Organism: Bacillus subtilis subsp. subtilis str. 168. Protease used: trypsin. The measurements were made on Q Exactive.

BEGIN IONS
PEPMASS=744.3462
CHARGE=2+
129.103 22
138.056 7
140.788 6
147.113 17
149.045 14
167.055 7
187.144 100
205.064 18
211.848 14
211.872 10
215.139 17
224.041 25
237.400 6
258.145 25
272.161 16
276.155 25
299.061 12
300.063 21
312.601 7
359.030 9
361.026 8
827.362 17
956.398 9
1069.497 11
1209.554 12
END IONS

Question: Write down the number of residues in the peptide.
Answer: A total of 13 residues.

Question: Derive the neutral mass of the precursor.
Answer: With 1.00728 as the proton mass, (m/z − 1.00728) × 2 = 1486.678 Da.

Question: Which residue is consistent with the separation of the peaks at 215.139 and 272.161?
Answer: Gap: 57.022 | Match: glycine (G) | Residue mass: 57.021

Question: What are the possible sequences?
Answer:
#1 TLGM[+15.9949]IENNHADEK	very high

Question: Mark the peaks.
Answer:
- y1-H2O, 129.103
- y1, 147.113
- a2, 187.144
- int. GM[+15.9949], 205.064
- b2, 215.139
- y2-H2O, 258.145
- b3, 272.161
- y2, 276.155
- y7, 827.362
- y8, 956.398
- y9, 1069.497
- y11-CH4SO, 1209.554

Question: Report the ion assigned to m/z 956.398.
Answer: m/z 956.398 is due to y8, that is, the last 8 residues (ENNHADEK), charge 1+.

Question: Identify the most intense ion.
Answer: m/z 187.144 = a2; the first 2 residues (TL), charge 1+, minus CO.

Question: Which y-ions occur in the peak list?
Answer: y1, y2, y7, y8 and y9.